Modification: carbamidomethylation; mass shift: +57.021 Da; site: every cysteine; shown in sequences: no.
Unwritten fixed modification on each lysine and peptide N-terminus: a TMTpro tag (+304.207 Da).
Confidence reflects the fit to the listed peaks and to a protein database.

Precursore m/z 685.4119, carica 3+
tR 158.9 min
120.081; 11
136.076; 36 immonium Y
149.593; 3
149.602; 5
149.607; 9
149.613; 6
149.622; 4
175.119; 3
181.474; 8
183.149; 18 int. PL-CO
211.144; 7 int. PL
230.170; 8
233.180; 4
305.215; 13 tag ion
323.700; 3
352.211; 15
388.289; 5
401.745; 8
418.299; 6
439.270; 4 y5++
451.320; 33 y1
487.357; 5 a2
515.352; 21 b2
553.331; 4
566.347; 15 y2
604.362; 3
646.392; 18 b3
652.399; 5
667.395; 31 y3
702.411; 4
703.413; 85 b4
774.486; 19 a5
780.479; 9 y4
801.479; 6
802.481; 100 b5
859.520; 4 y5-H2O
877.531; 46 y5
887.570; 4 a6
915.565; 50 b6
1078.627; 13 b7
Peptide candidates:
* PLMGVIYVPLTDK, 99%
PTMs: only the fixed ones
Chemical formula: C84[13C]14H162N16[15N]4O24S
Theoretical neutral mass: 2053.2143 Da
Mass error: -0.2 ppm
Explained intensity: 81%
Cleavages seen: 11 of 12
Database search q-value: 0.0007
Order taken from the database: P1-L2

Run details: The study covers Homo sapiens and Mus musculus. The study tests whether the enzyme PCMT1 forms the C-terminal cyclic imide degron recognised by cereblon (CRBN), and how PCMT1 and CRBN regulate substrates such as GLUL and PPA1. The deposited runs are high-pH fractions of one TMT-multiplexed proteome of hippocampus from wild-type and Crbn knockout mice, with 4 mice per genotype. Urea lysis, reduction and alkylation, methanol-chloroform precipitation, Lys-C/trypsin digestion, TMTpro 16-plex labelling, high-pH reverse-phase fractionation into 20 pooled fractions, LC-MS/MS on an Orbitrap Eclipse. Sample details: run type: fraction series; material: hippocampus; tmt channels: wild type and Crbn knockout mice (4 each); fraction: 14. The enzyme used for digestion was trypsin. The instrument was Orbitrap Eclipse, and the fragmentation method was HCD.